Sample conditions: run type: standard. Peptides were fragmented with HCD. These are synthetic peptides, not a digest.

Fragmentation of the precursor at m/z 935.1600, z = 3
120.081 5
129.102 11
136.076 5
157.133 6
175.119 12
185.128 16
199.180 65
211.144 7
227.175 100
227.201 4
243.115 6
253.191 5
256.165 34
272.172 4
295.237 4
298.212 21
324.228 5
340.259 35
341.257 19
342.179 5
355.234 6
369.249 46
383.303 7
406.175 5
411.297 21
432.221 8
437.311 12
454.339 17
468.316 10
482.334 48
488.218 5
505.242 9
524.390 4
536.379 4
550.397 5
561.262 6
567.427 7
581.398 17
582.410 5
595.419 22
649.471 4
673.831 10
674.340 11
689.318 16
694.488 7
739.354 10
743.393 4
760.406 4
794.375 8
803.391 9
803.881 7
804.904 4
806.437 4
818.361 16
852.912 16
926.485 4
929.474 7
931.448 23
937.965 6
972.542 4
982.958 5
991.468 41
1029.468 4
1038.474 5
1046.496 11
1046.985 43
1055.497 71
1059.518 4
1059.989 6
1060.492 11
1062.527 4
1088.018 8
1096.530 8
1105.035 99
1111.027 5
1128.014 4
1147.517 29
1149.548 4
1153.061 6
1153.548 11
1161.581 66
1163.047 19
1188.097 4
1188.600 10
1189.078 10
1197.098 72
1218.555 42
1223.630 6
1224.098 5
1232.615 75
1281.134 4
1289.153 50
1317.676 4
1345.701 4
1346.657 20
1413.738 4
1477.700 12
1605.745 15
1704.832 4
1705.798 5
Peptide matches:
1) LLLAALVQNYVQMKASELEQEQER: 99%
Mods: none; Molecular formula: C122H203N33O40S; Monoisotopic mass: 2802.4586 Da; Error: -0.1 ppm; Bonds covered: 21 of 23; Residues whose order the peaks leave open: N9-Y10, Q22-E23
Annotated peaks:
* 136.076 = Y immonium
* 157.133 = internal LA-28
* 175.119 = y1
* 185.128 = internal LA
* 199.180 = a2
* 227.175 = b2
* 256.165 = internal LAA
* 298.212 = internal LLA
* 340.259 = b3
* 342.179 = internal VQN
* 355.234 = internal AALV
* 369.249 = internal LLAA
* 383.303 = a4
* 406.175 = internal QNY
* 411.297 = b4
* 432.221 = y3
* 454.339 = a5
* 482.334 = b5
* 505.242 = internal VQNY
* 561.262 = y4
* 567.427 = a6
* 595.419 = b6
* 673.831 = y11^2+
* 689.318 = y5
* 694.488 = b7
* 739.354 = y12^2+
* 794.375 = y13-18^2+
* 803.391 = y13^2+
* 818.361 = y6
* 852.912 = y14^2+
* 929.474 = precursor-17^3+
* 931.448 = y7
* 982.958 = y16-17^2+
* 991.468 = y16^2+
* 1046.496 = y17-18^2+
* 1046.985 = y17-17^2+
* 1055.497 = y17^2+
* 1060.492 = y8
* 1096.530 = y18-17^2+
* 1105.035 = y18^2+
* 1147.517 = y9
* 1153.061 = y19-17^2+
* 1161.581 = y19^2+
* 1188.097 = y20-18^2+
* 1188.600 = y20-18^2+ isotope
* 1197.098 = y20^2+
* 1218.555 = y10
* 1224.098 = y21-17^2+
* 1232.615 = y21^2+
* 1289.153 = y22^2+
* 1345.701 = y23^2+
* 1346.657 = y11
* 1477.700 = y12
* 1605.745 = y13
* 1704.832 = y14